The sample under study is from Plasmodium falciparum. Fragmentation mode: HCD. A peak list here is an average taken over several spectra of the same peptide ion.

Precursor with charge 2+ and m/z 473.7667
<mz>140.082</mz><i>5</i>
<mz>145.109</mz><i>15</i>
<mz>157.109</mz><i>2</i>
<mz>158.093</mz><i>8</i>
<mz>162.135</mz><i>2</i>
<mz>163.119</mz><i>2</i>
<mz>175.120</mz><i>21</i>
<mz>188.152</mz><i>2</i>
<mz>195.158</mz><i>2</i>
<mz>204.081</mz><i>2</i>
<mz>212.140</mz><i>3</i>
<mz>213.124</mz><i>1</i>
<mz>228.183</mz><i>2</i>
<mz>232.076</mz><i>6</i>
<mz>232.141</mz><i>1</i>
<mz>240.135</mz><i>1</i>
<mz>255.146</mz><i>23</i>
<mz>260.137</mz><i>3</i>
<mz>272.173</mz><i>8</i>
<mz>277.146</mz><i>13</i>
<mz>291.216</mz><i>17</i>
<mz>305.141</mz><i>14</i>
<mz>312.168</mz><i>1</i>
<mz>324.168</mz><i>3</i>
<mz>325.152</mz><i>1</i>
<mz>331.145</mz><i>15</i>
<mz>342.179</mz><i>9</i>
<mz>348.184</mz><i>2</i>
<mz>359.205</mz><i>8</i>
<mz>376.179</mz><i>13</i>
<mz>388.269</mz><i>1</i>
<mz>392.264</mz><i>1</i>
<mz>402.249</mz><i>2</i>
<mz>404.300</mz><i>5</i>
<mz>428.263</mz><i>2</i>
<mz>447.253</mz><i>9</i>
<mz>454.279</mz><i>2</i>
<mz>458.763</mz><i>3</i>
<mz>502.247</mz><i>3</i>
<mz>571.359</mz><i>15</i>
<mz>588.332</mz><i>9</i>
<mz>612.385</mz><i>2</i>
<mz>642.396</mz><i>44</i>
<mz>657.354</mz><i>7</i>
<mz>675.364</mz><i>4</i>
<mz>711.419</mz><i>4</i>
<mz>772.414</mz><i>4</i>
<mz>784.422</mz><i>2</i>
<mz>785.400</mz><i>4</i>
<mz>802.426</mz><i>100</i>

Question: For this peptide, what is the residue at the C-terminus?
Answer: R, that is, arginine.

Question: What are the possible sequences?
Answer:
1) [+144.1021]-C[+57.0215]AVISPR, probability 99%

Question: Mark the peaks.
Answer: 175.120: y1 | 272.173: y2 | 359.205: y3 | 571.359: y5 | 642.396: y6 | 305.141: b1 | 376.179: b2 | 588.332: b4 | 675.364: b5 | 772.414: b6 | 157.109: y1-H2O | 158.093: y1-NH3 | 255.146: y2-NH3 | 342.179: y3-NH3 | 454.279: y4-H2O | 657.354: b5-H2O | 277.146: a1 | 348.184: a2 | 447.253: a3 | 145.109: intact tag